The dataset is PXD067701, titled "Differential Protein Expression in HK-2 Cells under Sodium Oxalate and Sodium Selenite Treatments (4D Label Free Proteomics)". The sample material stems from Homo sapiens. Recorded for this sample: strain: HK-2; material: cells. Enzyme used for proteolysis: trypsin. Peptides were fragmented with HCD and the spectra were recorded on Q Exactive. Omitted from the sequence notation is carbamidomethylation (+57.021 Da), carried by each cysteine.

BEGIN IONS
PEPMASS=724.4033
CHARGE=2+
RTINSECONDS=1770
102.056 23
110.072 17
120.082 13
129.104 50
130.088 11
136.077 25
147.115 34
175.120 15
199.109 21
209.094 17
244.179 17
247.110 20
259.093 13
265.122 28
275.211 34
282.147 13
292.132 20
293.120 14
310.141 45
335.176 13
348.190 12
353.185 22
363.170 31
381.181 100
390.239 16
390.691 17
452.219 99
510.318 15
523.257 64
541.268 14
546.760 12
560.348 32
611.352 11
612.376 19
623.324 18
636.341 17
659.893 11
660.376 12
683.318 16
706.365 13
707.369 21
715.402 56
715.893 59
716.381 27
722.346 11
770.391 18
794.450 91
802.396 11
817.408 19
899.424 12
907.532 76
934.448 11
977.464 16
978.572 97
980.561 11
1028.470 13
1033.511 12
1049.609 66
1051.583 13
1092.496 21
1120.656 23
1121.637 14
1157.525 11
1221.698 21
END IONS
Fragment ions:
m/z 147.115: y1 +K
m/z 275.211: y2 +K
m/z 390.239: y3 +D
m/z 560.348: y5 +GL
m/z 794.450: y7 +AY
m/z 907.532: y8 +I
m/z 978.572: y9 +A
m/z 1049.609: y10 +A
m/z 1120.656: y11 +A
m/z 1221.698: y12 +T
m/z 611.352: y12++
m/z 541.268: b6
m/z 129.104: y1-H2O
m/z 130.088: y1-NH3
m/z 209.094: b2-H2O
m/z 310.141: b3-H2O
m/z 381.181: b4-H2O
m/z 452.219: b5-H2O
m/z 523.257: b6-H2O
m/z 636.341: b7-H2O
m/z 102.056: a1
m/z 199.109: a2
m/z 715.402: precursor-H2O++
m/z 715.893: precursor-NH3++
m/z 292.132: AYG internal
m/z 136.077: imm Y
Proposed peptide: EPTAAAIAYGLDKK
Certainty: firm, 99%
Precursor error: +13.9 ppm
Intensity explained: 65%
Backbone bonds with an ion: 10 of 13
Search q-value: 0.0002
Neutral mass: 1446.792 Da
Peptide ends: one end was not made by the enzyme
Order taken from the database: E1-P2, A8-Y9, G10-L11